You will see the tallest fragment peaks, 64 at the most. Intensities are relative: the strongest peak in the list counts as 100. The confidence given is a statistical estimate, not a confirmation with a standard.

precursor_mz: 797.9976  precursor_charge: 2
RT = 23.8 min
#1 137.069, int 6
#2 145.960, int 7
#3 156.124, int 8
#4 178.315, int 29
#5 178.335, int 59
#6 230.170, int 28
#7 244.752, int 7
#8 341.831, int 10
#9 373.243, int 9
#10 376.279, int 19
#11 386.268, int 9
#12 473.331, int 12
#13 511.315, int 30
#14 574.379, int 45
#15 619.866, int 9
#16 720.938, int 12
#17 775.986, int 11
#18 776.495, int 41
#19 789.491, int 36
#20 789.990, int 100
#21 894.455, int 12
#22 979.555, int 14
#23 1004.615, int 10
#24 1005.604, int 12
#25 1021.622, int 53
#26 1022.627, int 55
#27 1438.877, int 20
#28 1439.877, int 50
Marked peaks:
y1: 376.28
y2: 473.33
y3: 574.38
b1: 386.27
b4: 1021.62
b4^2+: 511.32
precursor-NH3^2+: 789.49
whole tag: 230.17
b4 iso1: 1022.63
Best candidate: [TMT6plex]-RK[TMT6plex]YDTPK[TMT6plex] (very likely, 90%)
Modified residues: a TMT 6/10/11-plex tag on the N-terminus, a TMT 6/10/11-plex tag on K2 and a TMT 6/10/11-plex tag on K7; Chemical formula: C64[13C]12H126N15[15N]3O18; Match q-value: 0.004; Protein: Translocon-associated protein subunit beta (SSR2, P43308); Location: 173-179; Neutral mass: 1593.981 Da; Order not fixed by the main ion series: K2-D4

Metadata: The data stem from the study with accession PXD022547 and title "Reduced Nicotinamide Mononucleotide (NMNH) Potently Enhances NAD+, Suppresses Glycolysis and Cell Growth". The sample was taken from Homo sapiens. Experimental condition: material: cultured cells. enzyme=trypsin. Measured on Orbitrap Fusion Lumos (HCD).